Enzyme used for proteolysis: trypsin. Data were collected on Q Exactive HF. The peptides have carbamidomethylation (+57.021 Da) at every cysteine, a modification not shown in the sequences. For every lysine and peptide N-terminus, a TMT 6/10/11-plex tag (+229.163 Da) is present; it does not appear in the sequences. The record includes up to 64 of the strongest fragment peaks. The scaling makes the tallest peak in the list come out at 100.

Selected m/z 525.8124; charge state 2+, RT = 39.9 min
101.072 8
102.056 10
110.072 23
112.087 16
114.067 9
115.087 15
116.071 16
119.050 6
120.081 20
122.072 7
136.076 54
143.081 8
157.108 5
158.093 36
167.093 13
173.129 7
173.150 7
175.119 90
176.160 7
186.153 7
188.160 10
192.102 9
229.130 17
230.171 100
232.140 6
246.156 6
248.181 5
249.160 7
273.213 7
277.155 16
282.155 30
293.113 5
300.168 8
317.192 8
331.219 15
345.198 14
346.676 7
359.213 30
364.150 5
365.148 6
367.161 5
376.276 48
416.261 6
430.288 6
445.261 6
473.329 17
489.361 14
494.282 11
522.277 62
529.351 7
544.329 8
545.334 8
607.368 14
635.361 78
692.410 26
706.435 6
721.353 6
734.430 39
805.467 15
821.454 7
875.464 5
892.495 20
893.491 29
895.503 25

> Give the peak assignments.
y1 +R at 175.119, y2 +A at 246.156, y3 +A at 317.192, y4 +V at 416.261, y5 +L at 529.351, y6 +Y at 692.410, b1 +E at 359.213, b2 +Y at 522.277, b3 +L at 635.361, b4 +V at 734.430, b5 +A at 805.467, y1-H2O at 157.108, y1-NH3 at 158.093, y2-NH3 at 229.130, y3-NH3 at 300.168, a1 at 331.219, a2 at 494.282, a3 at 607.368, a4 at 706.435, internal-AA-CO at 115.087, internal-AA at 143.081, internal-YL-CO at 249.160, internal-YL at 277.155, imm. E at 102.056, imm. R-NH3 at 112.087, imm. Y at 136.076, intact tag at 230.171

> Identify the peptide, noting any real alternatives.
1. EYLVAAR [99%]